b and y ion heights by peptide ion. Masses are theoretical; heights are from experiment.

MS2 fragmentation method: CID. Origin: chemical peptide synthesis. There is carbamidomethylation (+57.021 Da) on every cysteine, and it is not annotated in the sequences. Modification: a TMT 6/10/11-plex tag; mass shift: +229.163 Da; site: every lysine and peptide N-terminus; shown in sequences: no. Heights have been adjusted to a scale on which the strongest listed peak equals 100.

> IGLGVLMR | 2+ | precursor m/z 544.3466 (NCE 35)
1. 175.119; 25 y1
2. 306.159; 3 y2
3. 343.254; 26 b1
4. 400.276; 16 b2
5. 419.243; 6 y3
6. 513.360; 17 b3
7. 518.312; 3 y4
8. 570.381; 25 b4
9. 575.333; 20 y5
10. 669.450; 83 b5
11. 688.417; 11 y6
12. 745.439; 89 y7
13. 782.534; 100 b6
14. 913.574; 43 b7

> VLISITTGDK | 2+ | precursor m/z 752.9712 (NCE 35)
1. 329.239; 46 b1
2. 375.713; 5 y5++
3. 376.276; 99 y1
4. 442.323; 77 b2
5. 491.303; 8 y2
6. 548.324; 29 y3
7. 555.407; 66 b3
8. 588.855; 2 y9++
9. 642.439; 48 b4
10. 649.372; 32 y4
11. 755.523; 5 b5
12. 856.570; 22 b6
13. 863.504; 27 y6
14. 950.536; 100 y7
15. 957.618; 6 b7
16. 1014.640; 4 b8
17. 1063.620; 44 y8
18. 1129.667; 65 b9
19. 1176.704; 53 y9

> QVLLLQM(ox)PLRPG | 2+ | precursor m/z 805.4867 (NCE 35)
1. 329.193; 8 y3
2. 358.229; 50 b1
3. 442.277; 2 y4
4. 457.297; 46 b2
5. 520.800; 1 y9++
6. 539.330; 46 y5
7. 570.381; 52 b3
8. 577.342; 2 y10++
9. 683.465; 60 b4
10. 686.365; 20 y6
11. 719.444; 100 b10++
12. 767.971; 9 b11++
13. 814.424; 12 y7
14. 924.608; 36 b6
15. 927.508; 25 y8
16. 1040.592; 25 y9
17. 1071.643; 34 b7
18. 1153.676; 31 y10
19. 1252.745; 28 y11
20. 1281.780; 8 b9
21. 1437.881; 2 b10

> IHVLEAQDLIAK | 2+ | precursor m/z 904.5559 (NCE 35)
1. 343.254; 28 b1
2. 376.276; 48 y1
3. 446.776; 4 b6++
4. 447.313; 46 y2
5. 458.787; 2 y6++
6. 480.313; 55 b2
7. 510.806; 1 b7++
8. 560.397; 19 y3
9. 568.319; 11 b8++
10. 579.382; 56 b3
11. 615.369; 2 y9++
12. 664.903; 2 y10++
13. 673.481; 90 y4
14. 681.403; 1 b10++
15. 692.466; 44 b4
16. 716.922; 3 b11++
17. 733.432; 31 y11++
18. 788.508; 38 y5
19. 821.508; 60 b5
20. 892.545; 33 b6
21. 916.567; 16 y6
22. 987.604; 72 y7
23. 1020.604; 29 b7
24. 1116.646; 57 y8
25. 1135.631; 91 b8
26. 1229.730; 100 y9
27. 1248.715; 25 b9
28. 1328.799; 35 y10
29. 1361.799; 41 b10
30. 1432.836; 35 b11
31. 1465.858; 63 y11

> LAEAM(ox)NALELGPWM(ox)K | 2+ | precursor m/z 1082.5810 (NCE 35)
1. 343.254; 11 b1
2. 376.276; 19 y1
3. 414.291; 12 b2
4. 523.311; 9 y2
5. 543.334; 41 b3
6. 614.371; 28 b4
7. 645.360; 2 y9++
8. 709.390; 2 y3
9. 761.406; 10 b5
10. 806.443; 33 y4
11. 811.418; 19 y12++
12. 863.465; 100 y5
13. 875.449; 15 b6
14. 911.457; 2 y14++
15. 946.487; 32 b7
16. 976.549; 56 y6
17. 1059.571; 31 b8
18. 1105.591; 32 y7
19. 1188.613; 64 b9
20. 1218.675; 28 y8
21. 1289.713; 14 y9
22. 1301.697; 74 b10
23. 1358.719; 32 b11
24. 1403.755; 14 y10
25. 1550.791; 6 y11
26. 1621.828; 9 y12
27. 1641.851; 6 b13
28. 1750.871; 4 y13
29. 1788.886; 5 b14
30. 1821.908; 5 y14

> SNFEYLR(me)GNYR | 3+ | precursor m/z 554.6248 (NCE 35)
1. 175.119; 6 y1
2. 317.202; 3 b1
3. 338.182; 4 y2
4. 340.185; 3 y5++
5. 396.727; 4 y6++
6. 431.245; 20 b2
7. 452.225; 4 y3
8. 478.259; 100 y7++
9. 509.247; 50 y4
10. 542.780; 6 y8++
11. 577.314; 13 b7++
12. 578.314; 29 b3
13. 605.825; 10 b8++
14. 616.315; 9 y9++
15. 662.846; 51 b9++
16. 673.336; 10 y10++
17. 679.363; 12 y5
18. 707.356; 90 b4
19. 744.378; 54 b10++
20. 870.419; 32 b5
21. 955.511; 2 y7
22. 983.504; 15 b6

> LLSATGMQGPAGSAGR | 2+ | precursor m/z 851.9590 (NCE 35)
1. 303.178; 3 y3
2. 343.254; 62 b1
3. 390.210; 4 y4
4. 400.704; 1 y9++
5. 447.231; 11 y5
6. 456.338; 53 b2
7. 494.735; 1 y11++
8. 518.268; 2 y6
9. 543.370; 46 b3
10. 580.777; 1 y13++
11. 614.407; 35 b4
12. 615.321; 31 y7
13. 624.294; 3 y14++
14. 672.342; 55 y8
15. 680.836; 3 y15++
16. 715.455; 34 b5
17. 772.477; 35 b6
18. 800.401; 27 y9
19. 903.517; 34 b7
20. 931.441; 19 y10
21. 988.463; 66 y11
22. 1031.576; 57 b8
23. 1088.597; 29 b9
24. 1089.511; 81 y12
25. 1160.548; 52 y13
26. 1185.650; 1 b10
27. 1247.580; 100 y14
28. 1256.687; 14 b11
29. 1313.708; 5 b12
30. 1360.664; 83 y15
31. 1400.740; 6 b13
32. 1471.778; 3 b14
33. 1528.799; 9 b15

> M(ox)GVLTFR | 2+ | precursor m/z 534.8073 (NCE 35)
1. 175.119; 59 y1
2. 318.197; 1 y5++
3. 322.187; 31 y2
4. 377.206; 29 b1
5. 423.235; 9 y3
6. 434.227; 12 b2
7. 635.388; 9 y5
8. 646.380; 42 b4
9. 692.409; 85 y6
10. 747.427; 100 b5
11. 894.496; 72 b6